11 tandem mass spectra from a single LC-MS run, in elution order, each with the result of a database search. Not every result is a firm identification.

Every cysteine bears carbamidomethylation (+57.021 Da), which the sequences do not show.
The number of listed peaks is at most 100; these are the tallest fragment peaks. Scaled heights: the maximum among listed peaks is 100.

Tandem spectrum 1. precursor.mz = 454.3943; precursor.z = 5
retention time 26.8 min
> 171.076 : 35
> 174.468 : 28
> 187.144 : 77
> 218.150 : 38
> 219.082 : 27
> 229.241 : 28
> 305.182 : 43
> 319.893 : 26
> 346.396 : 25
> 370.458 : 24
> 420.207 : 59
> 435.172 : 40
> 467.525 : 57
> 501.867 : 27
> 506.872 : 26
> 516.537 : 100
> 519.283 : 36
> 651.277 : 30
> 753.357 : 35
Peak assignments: 218.150: y2 +AK, 305.182: y3 +S, 420.207: y4 +D, 519.283: y5 +V, 467.525: b11+++, 219.082: a2
Candidates:
- DMHACHEHRPEMAM[+15.9949]VDSAK, 40%
- DMHACHEHRPEM[+15.9949]AMVDSAK, 30%
- DM[+15.9949]HACHEHRPEMAMVDSAK, 20%
The doubt is over which residue is modified.

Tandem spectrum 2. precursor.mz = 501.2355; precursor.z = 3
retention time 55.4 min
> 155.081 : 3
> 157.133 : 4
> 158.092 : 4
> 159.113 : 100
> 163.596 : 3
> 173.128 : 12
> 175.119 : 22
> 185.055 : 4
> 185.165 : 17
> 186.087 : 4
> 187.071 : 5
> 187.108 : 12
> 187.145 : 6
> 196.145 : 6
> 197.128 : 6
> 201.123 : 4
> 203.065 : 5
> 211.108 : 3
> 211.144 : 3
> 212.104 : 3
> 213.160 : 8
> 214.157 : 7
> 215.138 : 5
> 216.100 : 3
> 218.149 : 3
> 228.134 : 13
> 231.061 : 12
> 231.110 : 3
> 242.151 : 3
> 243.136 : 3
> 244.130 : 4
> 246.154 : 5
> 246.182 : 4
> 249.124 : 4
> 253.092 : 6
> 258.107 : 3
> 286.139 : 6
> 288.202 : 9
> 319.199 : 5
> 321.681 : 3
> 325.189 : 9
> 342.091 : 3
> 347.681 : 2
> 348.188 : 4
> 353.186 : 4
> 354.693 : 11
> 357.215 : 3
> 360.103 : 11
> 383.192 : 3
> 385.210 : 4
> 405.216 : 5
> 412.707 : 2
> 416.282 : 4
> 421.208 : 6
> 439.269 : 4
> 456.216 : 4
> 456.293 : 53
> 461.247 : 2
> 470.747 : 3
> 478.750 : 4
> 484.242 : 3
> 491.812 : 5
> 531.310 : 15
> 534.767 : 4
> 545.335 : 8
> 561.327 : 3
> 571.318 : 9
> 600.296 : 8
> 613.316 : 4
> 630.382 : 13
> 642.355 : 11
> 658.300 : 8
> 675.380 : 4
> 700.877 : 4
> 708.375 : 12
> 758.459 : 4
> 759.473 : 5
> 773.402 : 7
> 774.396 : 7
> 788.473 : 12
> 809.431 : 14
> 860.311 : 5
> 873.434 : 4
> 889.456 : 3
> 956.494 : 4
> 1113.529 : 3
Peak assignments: 175.119: y1 +R, 246.154: y2 +A, 456.293: y4 +PI, 571.318: y5 +D, 708.375: y6 +H, 354.693: y6++, 809.431: y7 +T, 405.216: y7++, 956.494: y8 +F, 478.750: y8++, 658.300: y11++ +DDE, 187.108: b2 +SV, 158.092: y1-NH3, 439.269: y4-NH3, 159.113: a2, 203.065: int DD-CO, 211.144: int PI, 231.061: int DD, 249.124: int FT, 253.092: int HD, 342.091: int DDE-H2O, 360.103: int DDE
Candidates:
- SVDDEFTHDPIAR, 99%

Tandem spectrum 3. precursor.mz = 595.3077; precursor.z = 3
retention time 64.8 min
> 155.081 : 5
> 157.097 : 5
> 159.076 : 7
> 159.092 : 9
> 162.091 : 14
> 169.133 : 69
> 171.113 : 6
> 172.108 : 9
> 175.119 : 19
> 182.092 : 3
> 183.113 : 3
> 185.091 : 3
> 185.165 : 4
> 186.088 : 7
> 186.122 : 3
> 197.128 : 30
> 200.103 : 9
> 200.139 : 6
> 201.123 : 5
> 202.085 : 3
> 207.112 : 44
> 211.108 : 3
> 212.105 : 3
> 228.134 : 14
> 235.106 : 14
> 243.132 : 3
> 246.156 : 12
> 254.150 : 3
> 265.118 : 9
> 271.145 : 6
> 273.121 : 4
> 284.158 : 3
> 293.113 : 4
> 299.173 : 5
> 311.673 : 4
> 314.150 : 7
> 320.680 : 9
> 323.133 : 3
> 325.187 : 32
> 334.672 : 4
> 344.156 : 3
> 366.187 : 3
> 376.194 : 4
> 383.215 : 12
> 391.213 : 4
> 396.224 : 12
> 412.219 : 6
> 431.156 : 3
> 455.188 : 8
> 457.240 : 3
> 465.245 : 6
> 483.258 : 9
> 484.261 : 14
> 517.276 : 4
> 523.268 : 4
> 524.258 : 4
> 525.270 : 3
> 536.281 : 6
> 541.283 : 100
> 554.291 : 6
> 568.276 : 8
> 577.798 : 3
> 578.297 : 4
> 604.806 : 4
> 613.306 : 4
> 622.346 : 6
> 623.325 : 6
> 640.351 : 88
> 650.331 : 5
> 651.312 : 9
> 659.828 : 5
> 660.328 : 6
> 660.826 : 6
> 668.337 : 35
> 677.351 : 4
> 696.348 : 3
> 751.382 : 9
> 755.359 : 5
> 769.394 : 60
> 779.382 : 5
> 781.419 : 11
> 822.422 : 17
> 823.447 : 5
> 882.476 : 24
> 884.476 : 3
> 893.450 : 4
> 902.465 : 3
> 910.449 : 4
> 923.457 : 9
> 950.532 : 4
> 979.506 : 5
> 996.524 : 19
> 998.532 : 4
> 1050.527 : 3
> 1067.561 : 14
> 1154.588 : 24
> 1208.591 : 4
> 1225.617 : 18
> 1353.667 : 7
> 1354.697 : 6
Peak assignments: 175.119: y1 +R, 246.156: y2 +A, 383.215: y3 +H, 484.261: y4 +T, 541.283: y5 +G, 271.145: y5++, 640.351: y6 +V, 320.680: y6++, 769.394: y7 +E, 882.476: y8 +L, 996.524: y9 +N, 1067.561: y10 +A, 1154.588: y11 +S, 577.798: y11++, 1225.617: y12 +A, 677.351: y13++ +Q, 517.276: y15+++ +PV, 235.106: b2 +FS, 366.187: y3-NH3, 523.268: y5-H2O, 524.258: y5-NH3, 622.346: y6-H2O, 623.325: y6-NH3, 311.673: y6-H2O++, 751.382: y7-H2O, 376.194: y7-H2O++, 1050.527: y10-NH3, 1208.591: y12-NH3, 604.806: y12-NH3++, 668.337: y13-H2O++, 314.150: b3-H2O, 207.112: a2, 157.097: int VG, 159.076: int AS, 169.133: int PV-CO, 172.108: int QA-CO, 185.091: int SP, 186.088: int AN, 197.128: int PV, 200.103: int QA, 200.139: int VQ-CO, 228.134: int VQ, 243.132: int LE, 273.121: int SAN, 284.158: int SPV, 299.173: int VQA, 325.187: int PVQ, 344.156: int ASAN, 396.224: int PVQA, 412.219: int SPVQ, 483.258: int PVQAS, 554.291: int PVQASA, 578.297: y11++ isotope
Candidates:
- FSPVQASANLEVGTHAR, 99%

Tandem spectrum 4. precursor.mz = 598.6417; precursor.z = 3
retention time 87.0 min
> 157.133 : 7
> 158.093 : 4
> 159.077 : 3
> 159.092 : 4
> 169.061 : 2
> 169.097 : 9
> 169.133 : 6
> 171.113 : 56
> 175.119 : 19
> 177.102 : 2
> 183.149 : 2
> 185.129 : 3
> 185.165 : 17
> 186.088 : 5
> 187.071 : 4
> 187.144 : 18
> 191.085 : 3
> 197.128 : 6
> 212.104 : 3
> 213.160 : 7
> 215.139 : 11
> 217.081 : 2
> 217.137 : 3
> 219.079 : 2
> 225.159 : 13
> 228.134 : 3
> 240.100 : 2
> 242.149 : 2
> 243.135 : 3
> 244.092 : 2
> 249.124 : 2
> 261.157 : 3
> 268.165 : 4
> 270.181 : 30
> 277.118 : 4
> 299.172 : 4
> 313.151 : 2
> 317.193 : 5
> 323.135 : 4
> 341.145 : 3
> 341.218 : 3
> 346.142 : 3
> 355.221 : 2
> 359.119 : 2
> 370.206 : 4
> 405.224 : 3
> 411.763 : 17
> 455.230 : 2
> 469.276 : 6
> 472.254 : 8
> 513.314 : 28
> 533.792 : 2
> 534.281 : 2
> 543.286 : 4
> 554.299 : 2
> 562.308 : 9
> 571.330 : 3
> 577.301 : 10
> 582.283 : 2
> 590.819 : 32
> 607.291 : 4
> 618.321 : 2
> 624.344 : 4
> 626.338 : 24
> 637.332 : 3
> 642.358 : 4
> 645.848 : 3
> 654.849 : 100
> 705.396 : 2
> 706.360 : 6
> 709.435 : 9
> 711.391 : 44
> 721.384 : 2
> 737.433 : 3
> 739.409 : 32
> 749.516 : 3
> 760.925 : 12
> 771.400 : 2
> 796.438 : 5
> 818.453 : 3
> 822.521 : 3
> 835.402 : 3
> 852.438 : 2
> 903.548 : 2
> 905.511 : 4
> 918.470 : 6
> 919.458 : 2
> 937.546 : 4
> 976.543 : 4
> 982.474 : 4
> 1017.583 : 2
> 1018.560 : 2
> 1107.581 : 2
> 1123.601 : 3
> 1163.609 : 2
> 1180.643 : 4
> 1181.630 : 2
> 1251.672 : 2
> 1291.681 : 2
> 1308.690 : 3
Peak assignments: 577.301: y5, 705.396: y6 +K, 905.511: y8 +SL, 976.543: y9 +A, 1107.581: y10 +M, 554.299: y10++, 186.088: b2 +QG, 169.061: b2-NH3, 240.100: b3-NH3, 341.145: b4-NH3, 158.093: a2
Candidates:
- QGATLESMASLKPAFDK, 90%

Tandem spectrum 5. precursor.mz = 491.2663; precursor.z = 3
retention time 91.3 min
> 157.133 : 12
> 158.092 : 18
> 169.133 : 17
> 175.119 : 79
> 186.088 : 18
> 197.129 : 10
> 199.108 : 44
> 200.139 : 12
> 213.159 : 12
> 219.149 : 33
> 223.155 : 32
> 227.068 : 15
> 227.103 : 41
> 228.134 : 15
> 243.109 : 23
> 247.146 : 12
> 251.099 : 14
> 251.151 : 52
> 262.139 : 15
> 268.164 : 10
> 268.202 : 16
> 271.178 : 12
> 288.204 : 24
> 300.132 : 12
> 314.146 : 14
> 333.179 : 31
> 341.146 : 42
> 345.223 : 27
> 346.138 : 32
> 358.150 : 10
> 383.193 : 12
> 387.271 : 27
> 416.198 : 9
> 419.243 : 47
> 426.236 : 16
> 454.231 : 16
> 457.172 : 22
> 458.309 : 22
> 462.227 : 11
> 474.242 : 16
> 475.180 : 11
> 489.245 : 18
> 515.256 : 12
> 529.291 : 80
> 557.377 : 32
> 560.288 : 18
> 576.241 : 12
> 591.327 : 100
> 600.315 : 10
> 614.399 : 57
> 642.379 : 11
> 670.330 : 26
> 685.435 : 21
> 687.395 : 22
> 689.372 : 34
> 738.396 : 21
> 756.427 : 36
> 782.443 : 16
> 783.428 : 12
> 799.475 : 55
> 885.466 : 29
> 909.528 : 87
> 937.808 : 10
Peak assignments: 175.119: y1 +R, 288.204: y2 +L, 345.223: y3 +G, 458.309: y4 +L, 689.372: y6 +CA, 358.150: b3 +YGH, 670.330: b7, 158.092: y1-NH3, 271.178: y2-NH3
Candidates:
- YGHVAAALCALGLR, 99%

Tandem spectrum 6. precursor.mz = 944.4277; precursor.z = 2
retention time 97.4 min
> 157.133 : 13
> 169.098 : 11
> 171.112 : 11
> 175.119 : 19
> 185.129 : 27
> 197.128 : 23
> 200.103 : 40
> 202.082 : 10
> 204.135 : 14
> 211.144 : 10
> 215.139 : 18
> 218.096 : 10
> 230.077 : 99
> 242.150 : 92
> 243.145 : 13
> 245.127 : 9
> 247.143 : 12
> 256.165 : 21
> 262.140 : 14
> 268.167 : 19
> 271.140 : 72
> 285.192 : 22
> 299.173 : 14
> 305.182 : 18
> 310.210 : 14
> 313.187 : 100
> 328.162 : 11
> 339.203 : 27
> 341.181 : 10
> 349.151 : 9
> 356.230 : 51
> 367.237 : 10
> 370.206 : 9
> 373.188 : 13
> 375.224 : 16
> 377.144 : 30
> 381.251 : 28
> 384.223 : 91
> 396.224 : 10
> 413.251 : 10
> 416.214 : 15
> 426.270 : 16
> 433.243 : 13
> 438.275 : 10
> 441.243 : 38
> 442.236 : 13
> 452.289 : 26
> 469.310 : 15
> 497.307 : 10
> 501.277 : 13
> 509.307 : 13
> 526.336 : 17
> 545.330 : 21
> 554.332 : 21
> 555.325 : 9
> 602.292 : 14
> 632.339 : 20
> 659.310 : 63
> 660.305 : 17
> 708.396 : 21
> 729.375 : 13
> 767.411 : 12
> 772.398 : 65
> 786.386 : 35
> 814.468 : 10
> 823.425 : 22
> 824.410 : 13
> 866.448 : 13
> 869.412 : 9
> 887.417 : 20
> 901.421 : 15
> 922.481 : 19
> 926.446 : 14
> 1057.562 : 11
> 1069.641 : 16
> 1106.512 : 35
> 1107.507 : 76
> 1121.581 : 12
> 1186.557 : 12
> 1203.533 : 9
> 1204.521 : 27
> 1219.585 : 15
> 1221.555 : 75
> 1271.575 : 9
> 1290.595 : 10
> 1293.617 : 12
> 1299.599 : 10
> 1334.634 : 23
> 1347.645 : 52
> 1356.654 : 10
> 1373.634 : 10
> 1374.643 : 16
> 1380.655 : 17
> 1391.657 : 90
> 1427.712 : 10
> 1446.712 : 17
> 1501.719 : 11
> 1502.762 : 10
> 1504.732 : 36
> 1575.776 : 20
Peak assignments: 262.140: y2 +DK, 375.224: y3 +I, 545.330: y5 +GL, 708.396: y6 +Y, 823.425: y7 +D, 922.481: y8 +V, 1121.581: y10 +QA, 1293.617: y12 +GD, 1380.655: y13 +S, 230.077: b2 +DN, 377.144: b3 +F, 1219.585: y11-NH3, 202.082: a2, 349.151: a3
Candidates:
- DNFMSGDQAVDYGLIDK, 90%

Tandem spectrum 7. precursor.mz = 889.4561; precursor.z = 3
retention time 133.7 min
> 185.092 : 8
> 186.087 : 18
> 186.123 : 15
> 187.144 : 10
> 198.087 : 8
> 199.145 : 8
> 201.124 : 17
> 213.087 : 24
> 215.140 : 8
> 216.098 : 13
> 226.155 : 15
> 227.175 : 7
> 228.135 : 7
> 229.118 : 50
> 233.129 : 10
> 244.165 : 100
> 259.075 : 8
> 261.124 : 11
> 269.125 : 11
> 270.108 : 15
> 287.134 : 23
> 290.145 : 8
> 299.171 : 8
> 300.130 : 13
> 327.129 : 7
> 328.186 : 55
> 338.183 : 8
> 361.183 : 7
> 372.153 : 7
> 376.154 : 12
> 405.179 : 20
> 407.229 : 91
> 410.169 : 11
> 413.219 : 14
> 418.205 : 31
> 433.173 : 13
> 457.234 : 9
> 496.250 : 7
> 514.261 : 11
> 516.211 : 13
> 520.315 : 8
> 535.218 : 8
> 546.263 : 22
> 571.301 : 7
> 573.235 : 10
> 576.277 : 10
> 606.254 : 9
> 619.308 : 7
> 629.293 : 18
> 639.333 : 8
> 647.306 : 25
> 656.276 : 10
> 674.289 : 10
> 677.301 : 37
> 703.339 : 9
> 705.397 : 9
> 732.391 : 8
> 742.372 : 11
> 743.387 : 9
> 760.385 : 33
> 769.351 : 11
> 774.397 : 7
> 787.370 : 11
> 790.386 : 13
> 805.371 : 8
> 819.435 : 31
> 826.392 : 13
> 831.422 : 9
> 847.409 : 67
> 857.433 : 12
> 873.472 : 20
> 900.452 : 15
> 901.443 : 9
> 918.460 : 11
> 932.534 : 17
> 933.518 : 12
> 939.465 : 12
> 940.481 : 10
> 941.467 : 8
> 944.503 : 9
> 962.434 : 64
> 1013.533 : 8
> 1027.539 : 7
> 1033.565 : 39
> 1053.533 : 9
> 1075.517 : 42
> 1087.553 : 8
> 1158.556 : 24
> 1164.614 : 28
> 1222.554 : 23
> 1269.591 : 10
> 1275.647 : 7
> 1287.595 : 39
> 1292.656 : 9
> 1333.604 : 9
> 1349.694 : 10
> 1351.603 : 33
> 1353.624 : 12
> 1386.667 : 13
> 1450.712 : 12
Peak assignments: 244.165: y2 +PK, 407.229: y3 +Y, 520.315: y4 +I, 705.397: y6 +NA, 819.435: y7 +N, 932.534: y8 +I, 1033.565: y9 +T, 1164.614: y10 +M, 1292.656: y11 +Q, 1349.694: y12 +G, 1450.712: y13 +T, 805.371: b8, 918.460: b9 +L, 226.155: y2-H2O, 1275.647: y11-NH3, 410.169: b5-H2O, 573.235: b6-H2O, 674.289: b7-H2O, 787.370: b8-H2O, 900.452: b9-H2O, 1013.533: b10-H2O, 228.135: a3, 269.125: int ANT-H2O, 270.108: int PDG, 287.134: int ANT, 299.171: int IAN, 300.130: int NNA, 433.173: int PDGY, 647.306: int PDGYTL
Candidates:
- SAPDGYTLLIANTGQMTINNAIYPK, 99%

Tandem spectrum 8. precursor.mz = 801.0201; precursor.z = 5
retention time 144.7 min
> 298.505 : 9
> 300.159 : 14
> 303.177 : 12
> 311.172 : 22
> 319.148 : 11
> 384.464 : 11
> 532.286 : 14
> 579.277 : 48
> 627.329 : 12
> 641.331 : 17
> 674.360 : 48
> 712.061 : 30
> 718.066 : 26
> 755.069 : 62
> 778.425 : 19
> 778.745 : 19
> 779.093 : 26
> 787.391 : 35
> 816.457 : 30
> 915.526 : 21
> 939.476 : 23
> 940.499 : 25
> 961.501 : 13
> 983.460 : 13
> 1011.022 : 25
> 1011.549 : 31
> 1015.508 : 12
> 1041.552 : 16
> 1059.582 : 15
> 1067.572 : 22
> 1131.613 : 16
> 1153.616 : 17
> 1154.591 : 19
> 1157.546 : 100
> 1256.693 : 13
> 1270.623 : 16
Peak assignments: 787.391: y7, 1157.546: y11, 579.277: y11++, 1270.623: y12 +L, 532.286: b10++, 961.501: b18++, 641.331: b18+++, 1011.022: b19++ +V, 674.360: b19+++, 1067.572: b20++ +L, 712.061: b20+++, 1131.613: b21++ +Q, 778.425: b22+++ +A, 300.159: int ALD
Candidates:
- LHGATVHFVTPELDHGPIVLQAALDVLPGDTPESLADR, 60%

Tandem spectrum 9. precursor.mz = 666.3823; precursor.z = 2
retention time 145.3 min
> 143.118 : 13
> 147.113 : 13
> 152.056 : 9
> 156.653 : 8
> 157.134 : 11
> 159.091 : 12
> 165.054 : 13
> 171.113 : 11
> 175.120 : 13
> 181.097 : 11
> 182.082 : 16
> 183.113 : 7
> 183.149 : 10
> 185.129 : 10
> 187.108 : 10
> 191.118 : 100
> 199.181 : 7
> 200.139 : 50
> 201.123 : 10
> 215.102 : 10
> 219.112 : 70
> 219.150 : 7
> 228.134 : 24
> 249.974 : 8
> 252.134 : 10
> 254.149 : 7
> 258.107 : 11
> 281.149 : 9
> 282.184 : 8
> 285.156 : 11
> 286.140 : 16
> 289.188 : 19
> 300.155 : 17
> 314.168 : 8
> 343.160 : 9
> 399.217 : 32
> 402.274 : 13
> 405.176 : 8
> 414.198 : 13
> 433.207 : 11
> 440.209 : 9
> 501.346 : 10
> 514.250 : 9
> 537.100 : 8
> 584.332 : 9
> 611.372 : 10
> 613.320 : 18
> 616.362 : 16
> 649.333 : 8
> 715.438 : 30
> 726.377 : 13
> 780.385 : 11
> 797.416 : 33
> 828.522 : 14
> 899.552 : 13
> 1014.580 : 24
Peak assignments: 147.113: y1 +K, 289.188: y3 +AA, 402.274: y4 +L, 501.346: y5 +V, 616.362: y6 +D, 715.438: y7 +V, 828.522: y8 +I, 899.552: y9 +A, 1014.580: y10 +D, 219.112: b2 +AF, 433.207: b4 +VD, 200.139: y2-H2O, 201.123: y2-NH3, 191.118: a2, 286.140: int VDA, 300.155: int DAI, 314.168: int VDV
Candidates:
- AFVDAIVDVLAAK, 99%

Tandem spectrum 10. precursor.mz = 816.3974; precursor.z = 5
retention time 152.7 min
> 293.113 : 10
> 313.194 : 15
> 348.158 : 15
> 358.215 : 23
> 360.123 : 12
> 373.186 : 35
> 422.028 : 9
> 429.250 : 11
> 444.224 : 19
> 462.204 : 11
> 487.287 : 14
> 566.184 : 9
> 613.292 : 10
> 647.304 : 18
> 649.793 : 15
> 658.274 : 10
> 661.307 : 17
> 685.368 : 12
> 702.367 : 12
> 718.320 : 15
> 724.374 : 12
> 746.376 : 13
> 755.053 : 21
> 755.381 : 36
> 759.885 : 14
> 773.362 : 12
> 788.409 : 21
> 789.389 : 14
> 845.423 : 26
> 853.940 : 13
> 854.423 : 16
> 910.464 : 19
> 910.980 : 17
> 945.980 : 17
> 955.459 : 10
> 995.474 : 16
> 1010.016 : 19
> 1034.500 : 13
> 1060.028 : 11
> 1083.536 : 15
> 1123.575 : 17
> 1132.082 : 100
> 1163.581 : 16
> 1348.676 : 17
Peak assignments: 487.287: y4, 746.376: y6 +VC, 1348.676: y12, 724.374: y13++ +V, 853.940: y15++ +QM, 910.464: y16++ +L, 945.980: y17++ +A, 1010.016: y18++ +Q, 1083.536: y19++ +F, 1132.082: y20++ +P, 755.053: y20+++, 358.215: b3 +ILM, 845.423: y15-NH3++, 1123.575: y20-NH3++, 293.113: int YE, 348.158: int TM[+15.9949]V, 373.186: int PFQ, 429.250: int LMLA, 444.224: int PFQA, 685.368: int PFQALQ, 755.381: y20+++ isotope
Candidates:
- ILMLAGDFAEDYETM[+15.9949]VPFQALQMVGHTVHAVCPDKK, 85%
- ILM[+15.9949]LAGDFAEDYETMVPFQALQMVGHTVHAVCPDKK, 5%
The doubt is over which residue is modified.

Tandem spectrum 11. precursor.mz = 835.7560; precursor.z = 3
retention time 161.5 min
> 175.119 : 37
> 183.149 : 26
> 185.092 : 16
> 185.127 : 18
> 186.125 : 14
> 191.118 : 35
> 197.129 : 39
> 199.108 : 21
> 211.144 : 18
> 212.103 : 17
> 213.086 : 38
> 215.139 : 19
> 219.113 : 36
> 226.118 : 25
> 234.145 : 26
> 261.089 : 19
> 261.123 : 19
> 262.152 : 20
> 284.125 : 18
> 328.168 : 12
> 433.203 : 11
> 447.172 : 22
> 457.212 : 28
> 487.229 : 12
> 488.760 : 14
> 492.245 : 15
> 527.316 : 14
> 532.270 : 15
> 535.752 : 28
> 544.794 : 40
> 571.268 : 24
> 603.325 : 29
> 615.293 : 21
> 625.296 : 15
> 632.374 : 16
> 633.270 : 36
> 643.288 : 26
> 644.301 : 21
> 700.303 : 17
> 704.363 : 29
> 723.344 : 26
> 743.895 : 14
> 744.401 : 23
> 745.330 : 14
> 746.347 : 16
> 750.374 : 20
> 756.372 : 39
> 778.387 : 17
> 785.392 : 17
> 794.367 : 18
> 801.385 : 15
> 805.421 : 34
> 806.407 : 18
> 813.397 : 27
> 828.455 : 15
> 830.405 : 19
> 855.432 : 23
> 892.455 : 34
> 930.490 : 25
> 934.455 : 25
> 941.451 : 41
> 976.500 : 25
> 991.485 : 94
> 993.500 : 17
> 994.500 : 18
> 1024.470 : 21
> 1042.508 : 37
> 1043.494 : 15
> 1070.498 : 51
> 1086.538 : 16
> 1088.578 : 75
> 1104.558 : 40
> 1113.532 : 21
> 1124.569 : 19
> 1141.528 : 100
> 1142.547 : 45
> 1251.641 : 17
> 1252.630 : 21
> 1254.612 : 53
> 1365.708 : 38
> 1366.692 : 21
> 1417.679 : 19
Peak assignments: 234.145: y2 +SK, 632.374: y5 +WLV, 892.455: y7 +ME, 1088.578: y9 +PV, 544.794: y9++, 1251.641: y10 +Y, 219.113: b2 +AF, 643.288: b6, 700.303: b7 +G, 813.397: b8 +L, 941.451: b9 +Q, 1070.498: b10 +E, 535.752: b10++, 1141.528: b11 +A, 571.268: b11++, 1254.612: b12 +I, 1417.679: b13 +Y, 215.139: y4-NH3++, 744.401: y6-NH3, 191.118: a2, 615.293: a6, 785.392: a8, 1113.532: a11, 328.168: int PVM, 447.172: int MEW, 457.212: int PVME, 756.372: int PVMEWL
Candidates:
- AFEASHGLQEAIYPVMEWLVSK, 99%
Probable second peptide in the scan: YGFWTLPAGFMEIGETTAQAASR, charge 3, m/z 835.40; its peaks: 175.119: y1, 262.152: y2, 603.325: y6, 805.421: y8, 934.455: y9, 991.485: y10

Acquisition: Species of origin: Cupriavidus metallidurans CH34. The proteins were cleaved with trypsin. Spectra were recorded on Orbitrap Exploris 480 using HCD fragmentation.